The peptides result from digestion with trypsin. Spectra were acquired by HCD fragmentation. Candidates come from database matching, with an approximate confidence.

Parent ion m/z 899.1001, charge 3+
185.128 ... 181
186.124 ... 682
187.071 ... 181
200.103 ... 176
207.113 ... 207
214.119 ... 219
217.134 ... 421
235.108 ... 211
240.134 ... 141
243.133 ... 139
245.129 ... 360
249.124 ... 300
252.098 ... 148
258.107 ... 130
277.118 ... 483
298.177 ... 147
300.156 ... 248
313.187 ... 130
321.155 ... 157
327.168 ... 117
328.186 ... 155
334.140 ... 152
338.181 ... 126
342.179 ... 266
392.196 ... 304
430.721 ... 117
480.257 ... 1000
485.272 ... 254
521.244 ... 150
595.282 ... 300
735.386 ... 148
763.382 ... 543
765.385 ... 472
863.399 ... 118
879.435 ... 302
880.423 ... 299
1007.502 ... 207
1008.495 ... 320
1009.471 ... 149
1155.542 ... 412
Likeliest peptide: K(cam)IADMFPFFEGTVFENGIDAAYR
Chance of being right: 0.45
Could also be: (cam)-KIADMFPFFEGTVFENGIDAAYR (confidence 0.40)
Marked peaks, assuming the first: y4 = 480.257, b6 = 763.382, y7 = 765.385, y10 = 1155.542, y3-NH3 = 392.196, y8 = 879.435, y5 = 595.282, b4 = 485.272, internal-IAD = 300.156, b8 = 1007.502, y2-NH3 = 321.155, internal-FEG = 334.140, a6 = 735.386, internal-DAA = 258.107, y2 = 338.181, b7^2 = 430.721